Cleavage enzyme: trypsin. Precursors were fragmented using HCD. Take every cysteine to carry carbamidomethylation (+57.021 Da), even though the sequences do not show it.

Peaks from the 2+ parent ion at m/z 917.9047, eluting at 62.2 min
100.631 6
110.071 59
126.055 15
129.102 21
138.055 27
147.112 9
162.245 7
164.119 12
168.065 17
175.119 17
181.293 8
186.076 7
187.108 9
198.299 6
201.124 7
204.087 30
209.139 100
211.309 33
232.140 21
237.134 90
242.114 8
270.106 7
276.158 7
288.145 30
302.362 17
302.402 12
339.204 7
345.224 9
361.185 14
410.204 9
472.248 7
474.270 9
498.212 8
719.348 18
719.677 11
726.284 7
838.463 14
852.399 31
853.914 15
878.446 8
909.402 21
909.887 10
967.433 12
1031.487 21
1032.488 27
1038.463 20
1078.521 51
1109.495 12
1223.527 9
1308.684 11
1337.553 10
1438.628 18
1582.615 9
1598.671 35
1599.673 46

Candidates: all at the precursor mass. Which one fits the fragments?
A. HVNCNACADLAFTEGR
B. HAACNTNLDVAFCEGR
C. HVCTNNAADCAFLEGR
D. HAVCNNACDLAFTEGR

C, HVCTNNAADCAFLEGR.

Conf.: 99%
Assignments:
- 175.119: y1
- 232.140: y2
- 361.185: y3
- 474.270: y4
- 852.399: y7
- 967.433: y8
- 1038.463: y9
- 1109.495: y10
- 1223.527: y11
- 1337.553: y12
- 1438.628: y13
- 1598.671: y14
- 237.134: b2
- 498.212: b4
- 726.284: b6
- 209.139: a2
- 909.402: parent-NH3++
- 110.071: imm H
- 1599.673: y14 isotope